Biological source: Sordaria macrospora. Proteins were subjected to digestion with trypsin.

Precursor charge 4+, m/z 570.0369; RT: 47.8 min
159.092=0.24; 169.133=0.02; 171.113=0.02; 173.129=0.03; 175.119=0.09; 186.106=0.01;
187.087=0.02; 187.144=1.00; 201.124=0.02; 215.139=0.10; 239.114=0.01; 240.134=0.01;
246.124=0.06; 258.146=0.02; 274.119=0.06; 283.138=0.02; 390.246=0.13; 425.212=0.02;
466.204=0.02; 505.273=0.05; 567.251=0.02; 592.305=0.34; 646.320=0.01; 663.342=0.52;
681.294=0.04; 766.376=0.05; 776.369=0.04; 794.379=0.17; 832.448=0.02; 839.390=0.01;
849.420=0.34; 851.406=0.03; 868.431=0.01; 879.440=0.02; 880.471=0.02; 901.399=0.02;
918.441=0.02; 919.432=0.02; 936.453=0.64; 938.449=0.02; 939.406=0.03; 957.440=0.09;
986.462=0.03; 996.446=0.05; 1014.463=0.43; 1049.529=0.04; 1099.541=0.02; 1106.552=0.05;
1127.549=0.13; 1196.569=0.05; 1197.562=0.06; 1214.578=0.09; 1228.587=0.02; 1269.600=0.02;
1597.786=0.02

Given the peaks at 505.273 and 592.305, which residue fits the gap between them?
Between the peaks lies a gap of 87.032, matching serine (S), for which the residue mass is 87.032.

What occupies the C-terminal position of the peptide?
Arginine, R.

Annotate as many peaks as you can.
  175.12 y1+ +R
  390.25 y3+ +SK
  505.27 y4+ +D
  592.31 y5+ +S
  663.34 y6+ +A
  849.42 y7+ +W
  425.21 y7++
  936.45 y8+ +S
  1049.53 y9+ +I
  1106.55 y10+ +G
  1597.79 y15+
  215.14 b2+ +TI
  1228.59 b13+
  646.32 y6-NH3+
  918.44 y8-H2O+
  919.43 y8-NH3+
  187.14 a2+
  171.11 int(IG)
  173.13 int(IS-CO)
  201.12 int(IS)
  239.11 int(HT)
  240.13 int(GIS-H2O)
  246.12 int(SW-CO)
  258.15 int(GIS)
  274.12 int(SW)
  159.09 W immonium

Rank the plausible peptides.
TIGDGVHTGGIYGISWASDSKR, 99%